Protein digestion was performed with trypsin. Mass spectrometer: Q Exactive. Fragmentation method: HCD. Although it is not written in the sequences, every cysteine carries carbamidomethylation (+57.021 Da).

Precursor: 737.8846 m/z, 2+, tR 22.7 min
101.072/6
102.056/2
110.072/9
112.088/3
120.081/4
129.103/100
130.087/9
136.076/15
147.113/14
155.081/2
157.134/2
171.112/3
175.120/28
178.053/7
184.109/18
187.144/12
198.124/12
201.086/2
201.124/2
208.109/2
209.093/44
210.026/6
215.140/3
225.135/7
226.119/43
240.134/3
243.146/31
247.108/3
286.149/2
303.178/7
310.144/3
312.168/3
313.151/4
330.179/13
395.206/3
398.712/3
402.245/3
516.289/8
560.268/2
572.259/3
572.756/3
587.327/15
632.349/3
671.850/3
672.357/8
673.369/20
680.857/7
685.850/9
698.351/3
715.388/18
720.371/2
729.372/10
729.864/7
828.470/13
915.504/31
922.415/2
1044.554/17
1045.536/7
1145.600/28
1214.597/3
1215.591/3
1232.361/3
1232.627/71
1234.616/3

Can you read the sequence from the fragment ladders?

For precursor m/z 737.8846 and charge 2+: neutral mass 1473.755 Da.

y ladder, read from the C-terminal end, beginning with water plus a proton (19.018):
y1 175.120: +156.102 = R
y2 303.178: +128.058 = Q
y3 402.245: +99.067 = V
y4 516.289: +114.044 = N
y5 587.327: +71.038 = A
y6 715.388: +128.061 = Q
y7 828.470: +113.082 = L/I
y8 915.504: +87.034 = S
y9 1044.554: +129.050 = E
y10 1145.600: +101.046 = T
y11 1232.627: +87.027 = S
Delta (MH+ - last y): 242.13 = a gap consistent with E + L/I, or K + N

Starting from a proton (1.007), the b series reads from the N-terminus:
b2 243.146: +242.139 = a gap consistent with E + L/I, or K + N
b3 330.179: +87.033 = S
b5 560.268: +230.089 = a gap consistent with E + T, or M + V

Sequence with mass gaps: [242.139]STESLQANVQR. Any L could be I.

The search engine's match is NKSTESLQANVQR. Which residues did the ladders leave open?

242.139 Da is NK, whose residues add up to 242.138.
Whole peptide: calculated 1473.754 Da, measured 1473.755.

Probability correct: 99%
Ions assigned: {"Imm-Q": 101.072, "Imm-E": 102.056, "Imm-R-NH3": 112.088, "y1": 175.120, "internal SL": 201.124, "b2-H2O": 225.135, "b2-NH3": 226.119, "b2": 243.146, "y2-NH3": 286.149, "y2": 303.178, "b3-H2O": 312.168, "b3-NH3": 313.151, "b3": 330.179, "y3": 402.245, "y4": 516.289, "b5": 560.268, "y5": 587.327, "y12-NH3++": 672.357, "y6": 715.388, "prec-NH3++": 729.372, "y7": 828.470, "y8": 915.504, "y9": 1044.554, "y10": 1145.600, "y11-NH3": 1215.591, "y11": 1232.627}